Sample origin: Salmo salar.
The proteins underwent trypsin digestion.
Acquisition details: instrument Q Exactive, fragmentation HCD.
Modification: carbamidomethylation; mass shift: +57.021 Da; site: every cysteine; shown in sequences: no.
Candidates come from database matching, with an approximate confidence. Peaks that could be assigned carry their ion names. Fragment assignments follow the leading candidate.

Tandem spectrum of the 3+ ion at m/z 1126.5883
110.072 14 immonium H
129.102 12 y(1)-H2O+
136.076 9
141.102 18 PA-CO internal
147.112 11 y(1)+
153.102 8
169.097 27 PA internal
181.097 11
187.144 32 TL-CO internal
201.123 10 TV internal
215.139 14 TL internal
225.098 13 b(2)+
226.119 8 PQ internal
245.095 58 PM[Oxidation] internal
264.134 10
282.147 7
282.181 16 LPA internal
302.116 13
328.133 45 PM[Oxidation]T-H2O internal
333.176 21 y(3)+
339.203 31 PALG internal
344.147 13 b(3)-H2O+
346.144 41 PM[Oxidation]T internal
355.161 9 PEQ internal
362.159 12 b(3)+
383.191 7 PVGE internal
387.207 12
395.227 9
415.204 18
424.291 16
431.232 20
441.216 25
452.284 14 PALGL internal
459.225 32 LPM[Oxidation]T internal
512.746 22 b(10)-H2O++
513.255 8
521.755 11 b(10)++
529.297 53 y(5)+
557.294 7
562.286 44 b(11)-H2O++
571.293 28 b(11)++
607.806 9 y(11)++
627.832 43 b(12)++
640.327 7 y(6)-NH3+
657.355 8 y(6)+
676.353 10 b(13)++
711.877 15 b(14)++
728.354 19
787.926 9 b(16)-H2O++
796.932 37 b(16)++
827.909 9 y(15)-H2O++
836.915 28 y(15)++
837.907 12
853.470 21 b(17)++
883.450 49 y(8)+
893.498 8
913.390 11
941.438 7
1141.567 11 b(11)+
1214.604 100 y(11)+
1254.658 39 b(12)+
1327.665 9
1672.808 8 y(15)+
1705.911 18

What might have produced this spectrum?
SHHPPQGTVTVLPALGLPM[Oxidation]TLPSFPEQPVGEK (99%)

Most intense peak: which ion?
That's y(11)+ at m/z 1214.604, in other words the last 11 residues (PSFPEQPVGEK), charge 1+.

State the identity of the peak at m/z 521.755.
What appears at m/z 521.755 is b(10)++, namely the first 10 residues (SHHPPQGTVT), charge 2+.

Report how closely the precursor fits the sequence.
The theoretical value, m/z 1126.5903, yields a relative error of -1.7 ppm.